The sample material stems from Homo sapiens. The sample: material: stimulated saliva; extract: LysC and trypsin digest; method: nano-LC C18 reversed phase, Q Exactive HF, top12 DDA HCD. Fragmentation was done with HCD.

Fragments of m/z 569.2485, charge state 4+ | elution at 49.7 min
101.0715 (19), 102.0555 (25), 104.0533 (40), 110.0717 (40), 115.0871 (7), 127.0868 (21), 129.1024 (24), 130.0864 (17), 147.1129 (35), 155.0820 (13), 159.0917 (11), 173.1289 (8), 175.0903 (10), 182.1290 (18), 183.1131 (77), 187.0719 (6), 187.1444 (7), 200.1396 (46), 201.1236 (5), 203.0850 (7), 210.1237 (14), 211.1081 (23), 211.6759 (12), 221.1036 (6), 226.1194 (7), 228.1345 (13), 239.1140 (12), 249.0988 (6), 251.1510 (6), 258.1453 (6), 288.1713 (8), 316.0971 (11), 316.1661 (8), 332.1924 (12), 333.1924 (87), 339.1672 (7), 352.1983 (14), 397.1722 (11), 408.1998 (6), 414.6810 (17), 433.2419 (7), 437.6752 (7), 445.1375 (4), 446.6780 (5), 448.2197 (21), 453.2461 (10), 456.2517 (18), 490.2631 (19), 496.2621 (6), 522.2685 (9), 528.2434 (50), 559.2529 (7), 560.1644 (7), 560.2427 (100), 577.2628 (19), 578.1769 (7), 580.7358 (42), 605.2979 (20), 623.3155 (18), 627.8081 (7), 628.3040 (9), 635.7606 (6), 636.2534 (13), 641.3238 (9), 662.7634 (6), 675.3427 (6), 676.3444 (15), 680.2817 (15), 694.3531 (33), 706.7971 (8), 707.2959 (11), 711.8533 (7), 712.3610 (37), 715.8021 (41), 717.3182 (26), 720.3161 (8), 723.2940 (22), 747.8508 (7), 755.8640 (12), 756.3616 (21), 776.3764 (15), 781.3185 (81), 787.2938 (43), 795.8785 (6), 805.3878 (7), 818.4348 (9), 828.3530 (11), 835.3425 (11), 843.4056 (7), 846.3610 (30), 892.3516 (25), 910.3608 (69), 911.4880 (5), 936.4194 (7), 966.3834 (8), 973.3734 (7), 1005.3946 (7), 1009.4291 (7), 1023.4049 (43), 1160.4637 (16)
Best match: TLHTSTAMAAQHGMDDDGTGQK via the M+1 peak
P(correct): 90%
Molecular formula: C90H145N29O36S2 | Calculated monoisotopic mass: 2271.9848 Da | Explained intensity: 37% | From protein: Gelsolin (GSN, P06396) | Position in protein: 426-447 | Species: Homo sapiens | Residues whose order the peaks leave open: T1-H3, S5-T6, A10-Q11, G20-Q21
Fragment ions: 101.0715 = Imm-Q; 104.0533 = Imm-M; 110.0717 = Imm-H; 129.1024 = y1-H2O+; 130.0864 = y1-NH3+; 147.1129 = y1+; 187.1444 = a2+; 258.1453 = y2-NH3+; 332.1924 = y3+; 352.1983 = b3+; 408.1998 = internal AAQH; 433.2419 = y4+; 453.2461 = b4+; 490.2631 = y5+; 522.2685 = b5-H2O+; 580.7358 = y11++; 623.3155 = b6-H2O+; 635.7606 = y12-H2O++; 636.2534 = y12-NH3++; 641.3238 = b6+; 680.2817 = y13++; 694.3531 = b7-H2O+; 706.7971 = y14-H2O++; 707.2959 = y14-NH3++; 712.3610 = b7+; 715.8021 = y14++; 720.3161 = y7+; 781.3185 = y15++; 835.3425 = y8+; 843.4056 = b8+; 966.3834 = y9+; 1005.3946 = y10-H2O+; 1023.4049 = y10+; 1160.4637 = y11+